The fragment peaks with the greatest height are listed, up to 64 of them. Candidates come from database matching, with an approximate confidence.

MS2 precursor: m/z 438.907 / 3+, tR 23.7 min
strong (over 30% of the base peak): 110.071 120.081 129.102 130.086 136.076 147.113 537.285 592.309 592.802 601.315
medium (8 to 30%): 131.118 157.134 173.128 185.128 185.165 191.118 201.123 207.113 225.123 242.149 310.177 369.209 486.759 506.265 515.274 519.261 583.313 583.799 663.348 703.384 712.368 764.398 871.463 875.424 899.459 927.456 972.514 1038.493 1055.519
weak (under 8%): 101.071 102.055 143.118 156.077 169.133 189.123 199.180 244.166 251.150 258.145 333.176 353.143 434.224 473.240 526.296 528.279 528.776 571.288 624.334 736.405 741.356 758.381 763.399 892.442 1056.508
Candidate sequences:
#1 IQTTIREYYK - 0.99
Mods: none
Explained intensity: 55%
Bonds covered: 8 of 9
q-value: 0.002
Specificity: one end was not made by the enzyme
Stretches of unproven order: R6-E7
Fragment ions:
y1	147.11
y2	310.18
y3	473.24
y5	758.38
y6	871.46
y7	972.51
y7 2+	486.76
y8 2+	537.29
y9 2+	601.32
b2	242.15
y1-H2O	129.10
y1-NH3	130.09
y5-NH3	741.36
y8-H2O 2+	528.28
y8-NH3 2+	528.78
y9-H2O 2+	592.31
y9-NH3 2+	592.80
b2-NH3	225.12
imm(Q)	101.07
imm(E)	102.06
imm(Y)	136.08

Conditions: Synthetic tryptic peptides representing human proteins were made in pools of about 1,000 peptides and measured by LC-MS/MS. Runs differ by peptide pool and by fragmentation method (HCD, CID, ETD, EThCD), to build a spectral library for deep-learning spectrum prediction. Sample details: run type: standard; material: synthetic tryptic peptide pool. Spectra were recorded on Orbitrap Fusion ETD using HCD fragmentation. Sample: chemically synthesised peptides.